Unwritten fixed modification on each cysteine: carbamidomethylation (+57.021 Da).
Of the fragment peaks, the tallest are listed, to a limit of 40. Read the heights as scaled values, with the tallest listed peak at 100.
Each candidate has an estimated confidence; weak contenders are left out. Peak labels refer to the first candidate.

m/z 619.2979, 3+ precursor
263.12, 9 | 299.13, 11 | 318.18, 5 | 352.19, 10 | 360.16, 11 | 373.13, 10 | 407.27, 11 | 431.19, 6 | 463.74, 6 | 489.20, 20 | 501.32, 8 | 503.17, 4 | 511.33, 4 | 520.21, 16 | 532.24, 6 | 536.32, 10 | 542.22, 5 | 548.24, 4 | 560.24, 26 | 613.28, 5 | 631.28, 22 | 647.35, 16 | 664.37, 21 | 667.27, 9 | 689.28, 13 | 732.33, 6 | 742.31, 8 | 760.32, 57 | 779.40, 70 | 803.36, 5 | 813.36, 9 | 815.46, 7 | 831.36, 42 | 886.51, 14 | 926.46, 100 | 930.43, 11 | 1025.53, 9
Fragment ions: y3 = 407.27; y5 = 664.37; y6 = 779.40; y7 = 926.46; y7++ = 463.74; y8 = 1025.53; b5 = 560.24; b6 = 631.28; b7 = 760.32; b8 = 831.36; b9 = 930.43; y5-NH3 = 647.35; b5-H2O = 542.22; b7-H2O = 742.31; a5 = 532.24; a8 = 803.36; internal PDF = 360.16; internal DQE = 373.13; internal PDFE = 489.20; internal FDQE = 520.21; internal PDFEAE = 689.28
ID: APDFEAEAVFDQEFIK, 99%
Calculated monoisotopic mass: 1854.8676 Da
Neutral mass: 1854.872 Da
Stretches of unproven order: A1-E5, Q12-E13, F14-K16

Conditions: Sample species: Arabidopsis thaliana. Sample details: strain: Col-0; time: 2.5 weeks growth; medium: soil, 16 hour photoperiod. The proteins underwent trypsin digestion. The mass spectrometer was Q Exactive.